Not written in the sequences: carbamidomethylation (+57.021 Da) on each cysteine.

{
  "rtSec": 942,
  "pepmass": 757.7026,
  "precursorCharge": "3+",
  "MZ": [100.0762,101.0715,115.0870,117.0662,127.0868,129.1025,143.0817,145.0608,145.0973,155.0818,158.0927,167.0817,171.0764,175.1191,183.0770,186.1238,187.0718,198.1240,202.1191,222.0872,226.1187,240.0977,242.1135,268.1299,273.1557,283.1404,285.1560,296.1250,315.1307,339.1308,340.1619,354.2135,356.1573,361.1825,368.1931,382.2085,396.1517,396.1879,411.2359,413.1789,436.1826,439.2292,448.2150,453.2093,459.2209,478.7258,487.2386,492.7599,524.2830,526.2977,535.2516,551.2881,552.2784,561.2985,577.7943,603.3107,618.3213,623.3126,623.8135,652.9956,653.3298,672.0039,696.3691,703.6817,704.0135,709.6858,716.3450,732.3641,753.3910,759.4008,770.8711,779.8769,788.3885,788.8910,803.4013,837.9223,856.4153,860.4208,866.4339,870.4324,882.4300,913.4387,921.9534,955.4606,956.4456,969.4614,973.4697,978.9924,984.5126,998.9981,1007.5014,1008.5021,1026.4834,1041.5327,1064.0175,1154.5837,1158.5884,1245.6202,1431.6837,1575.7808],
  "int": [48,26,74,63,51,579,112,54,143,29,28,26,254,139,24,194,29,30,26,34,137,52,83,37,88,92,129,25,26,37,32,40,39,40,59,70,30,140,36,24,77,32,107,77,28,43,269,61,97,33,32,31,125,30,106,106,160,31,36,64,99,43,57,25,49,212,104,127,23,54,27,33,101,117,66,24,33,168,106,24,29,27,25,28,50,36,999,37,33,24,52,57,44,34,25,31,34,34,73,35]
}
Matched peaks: 175.1191 [y1], 361.1825 [y3], 448.2150 [y4], 561.2985 [y5], 618.3213 [y6], 732.3641 [y7], 803.4013 [y8], 860.4208 [y9], 973.4697 [y10], 487.2386 [y10 2+], 551.2881 [y11 2+], 1158.5884 [y12], 1245.6202 [y13], 623.3126 [y13 2+], 1431.6837 [y15], 716.3450 [y15 2+], 978.9924 [y20 2+], 1007.5014 [y21 2+], 672.0039 [y21 3+], 1064.0175 [y22 2+], 709.6858 [y22 3+], 145.0608 [b2], 315.1307 [b4], 1026.4834 [b11], 158.0927 [y1-NH3], 955.4606 [y10-H2O], 956.4456 [y10-NH3], 478.7258 [y10-NH3 2+], 240.0977 [b3-H2O], 117.0662 [a2], 242.1135 [internal P(+15.99)GA], 273.1557 [internal SGK], 285.1560 [internal QGV], 356.1573 [internal GP(+15.99)QG], 413.1789 [internal P(+15.99)GANG], 526.2977 [internal P(+15.99)QGVK], 101.0715 [imm(Q)], 623.8135 [y13 2+ isotope]
Interpretation: GSP(+15.99)GP(+15.99)QGVKGESGKP(+15.99)GANGLSGER
Chance of being right: 0.50

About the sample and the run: Material from Homo sapiens was analysed. Sample conditions: material: anterior tibialis tendon; extract: fascicle (laser capture). Proteins were subjected to digestion with trypsin. The experiment used Q Exactive as its mass spectrometer.